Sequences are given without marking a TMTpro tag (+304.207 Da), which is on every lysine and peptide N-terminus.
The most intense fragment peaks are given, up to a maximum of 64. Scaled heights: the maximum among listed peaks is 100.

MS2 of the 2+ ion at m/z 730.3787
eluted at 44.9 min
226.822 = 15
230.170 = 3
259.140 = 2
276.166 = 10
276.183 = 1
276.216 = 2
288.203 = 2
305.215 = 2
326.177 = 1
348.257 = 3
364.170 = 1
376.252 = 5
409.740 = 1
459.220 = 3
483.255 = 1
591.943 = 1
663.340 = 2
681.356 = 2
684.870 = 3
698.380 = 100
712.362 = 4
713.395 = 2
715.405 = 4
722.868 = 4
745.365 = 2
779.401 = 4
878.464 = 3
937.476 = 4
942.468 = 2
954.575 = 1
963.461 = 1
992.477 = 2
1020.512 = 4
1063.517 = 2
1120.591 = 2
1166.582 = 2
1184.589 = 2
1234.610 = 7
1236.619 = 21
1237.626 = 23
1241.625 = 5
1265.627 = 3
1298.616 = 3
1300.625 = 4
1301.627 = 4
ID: AM[Oxidation]GAQYLETR (prob. 0.90)
Modified residues: oxidation on M2
Monoisotopic mass: 1458.7462 Da
Bond coverage: 5 of 9
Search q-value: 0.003
Protein: Poxvirus G6 (Bd3605, Q6MHE4)
Location: 83-92
Species: Bdellovibrio bacteriovorus
Observed mass: 1458.743 Da
Fragment assignments: 698.380 = precursor-CH4SO++, 276.166 = y2+, 376.252 = b1+, 937.476 = y8+, 1020.512 = y9-CH4SO+, 779.401 = b5+, 715.405 = b5-CH4SO+, 878.464 = b6-CH4SO+, 348.257 = a1+, 1120.591 = b8-CH4SO+, 1166.582 = b8-H2O+, 305.215 = tag ion, 1184.589 = b8+, 663.340 = y5-H2O+, 681.356 = y5+, 259.140 = y2-NH3+, 942.468 = b6+

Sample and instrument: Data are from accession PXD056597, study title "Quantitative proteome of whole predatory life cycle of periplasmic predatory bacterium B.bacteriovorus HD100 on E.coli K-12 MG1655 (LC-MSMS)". In terms of species, the sample is from Bdellovibrio bacteriovorus HD100. Sample details: strain: HD100 and K-12 MG1655; material: cell pellet; genotype: wild type; medium: Ca/HEPES buffer. The protein sample was treated with trypsin for digestion. Note that the instrument was Orbitrap Fusion Lumos.